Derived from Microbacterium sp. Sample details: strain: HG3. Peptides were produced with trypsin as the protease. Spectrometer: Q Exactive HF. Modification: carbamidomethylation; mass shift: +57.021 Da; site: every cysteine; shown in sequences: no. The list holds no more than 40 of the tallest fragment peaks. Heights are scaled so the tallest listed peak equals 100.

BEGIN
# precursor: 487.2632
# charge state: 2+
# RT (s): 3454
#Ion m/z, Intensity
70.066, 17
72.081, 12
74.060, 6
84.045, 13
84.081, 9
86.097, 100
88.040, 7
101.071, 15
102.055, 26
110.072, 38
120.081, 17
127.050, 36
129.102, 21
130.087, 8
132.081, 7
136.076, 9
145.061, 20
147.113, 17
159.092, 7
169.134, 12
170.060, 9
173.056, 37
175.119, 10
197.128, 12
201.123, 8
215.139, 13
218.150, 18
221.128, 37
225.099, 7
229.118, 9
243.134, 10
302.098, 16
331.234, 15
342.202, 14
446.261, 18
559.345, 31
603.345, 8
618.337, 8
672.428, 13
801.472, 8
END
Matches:
  GDELLDLAK (very strong)
Molecular formula: C42H72N10O16; Calculated monoisotopic mass: 972.5128 Da; Error: -1.0 ppm; Matched intensity: 62%; Bonds covered: 7 of 8; Protein match: Pyruvate dehydrogenase [ubiquinone] (poxB, A0A4Y4B5I4); Protein positions: 559-567; Measured neutral mass: 972.512 Da; Residues whose order the peaks leave open: G1-D2
Interpreted peaks: 147.113 y_1, 218.150 y_2, 331.234 y_3, 446.261 y_4, 559.345 y_5, 672.428 y_6, 801.472 y_7, 173.056 b_2, 302.098 b_3, 129.102 y_1-H2O, 130.087 y_1-NH3, 201.123 y_2-NH3, 145.061 a_2, 215.139 internal EL-CO, 229.118 internal LD, 243.134 internal EL, 342.202 internal LLD, 84.045 imm. E-H2O, 84.081 imm. K-NH3, 86.097 imm. L/I, 88.040 imm. D, 102.055 imm. E